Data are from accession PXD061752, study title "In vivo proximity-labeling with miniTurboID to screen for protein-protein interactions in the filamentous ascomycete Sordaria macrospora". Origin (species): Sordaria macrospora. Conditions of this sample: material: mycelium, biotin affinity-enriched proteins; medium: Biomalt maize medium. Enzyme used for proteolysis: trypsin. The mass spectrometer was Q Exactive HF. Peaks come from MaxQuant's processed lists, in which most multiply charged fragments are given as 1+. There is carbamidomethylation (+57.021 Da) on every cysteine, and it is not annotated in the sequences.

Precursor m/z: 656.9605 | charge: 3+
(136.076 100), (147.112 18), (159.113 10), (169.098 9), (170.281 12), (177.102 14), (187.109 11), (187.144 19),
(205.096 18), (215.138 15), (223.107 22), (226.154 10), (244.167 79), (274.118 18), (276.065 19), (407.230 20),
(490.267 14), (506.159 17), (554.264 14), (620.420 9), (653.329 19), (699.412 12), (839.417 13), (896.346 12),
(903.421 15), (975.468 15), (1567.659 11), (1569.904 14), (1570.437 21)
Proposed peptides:
  FGSVTECDVASYVM[Oxidation]YPK (confidence 99%)
Mods: oxidation on M14 | Chemical formula: C87H129N19O29S2 | Monoisotopic mass: 1967.8645 Da | Share of listed intensity explained: 69% | Backbone bonds with an ion: 8 of 16 | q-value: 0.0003 | Species: Sordaria macrospora | Neutral mass: 1967.860 Da
Fragment annotation:
y1: 147.11
y2: 244.17
y3: 407.23
y4: 554.26
y5: 653.33
y7: 903.42
b2: 205.10
b8: 896.35
y2-H2O: 226.15
y4-CH4SO: 490.27
b3-H2O: 274.12
a2: 177.10
internal SV-CO: 159.11
internal SV-H2O: 169.10
internal SV: 187.11
internal CD: 276.07
immonium Y: 136.08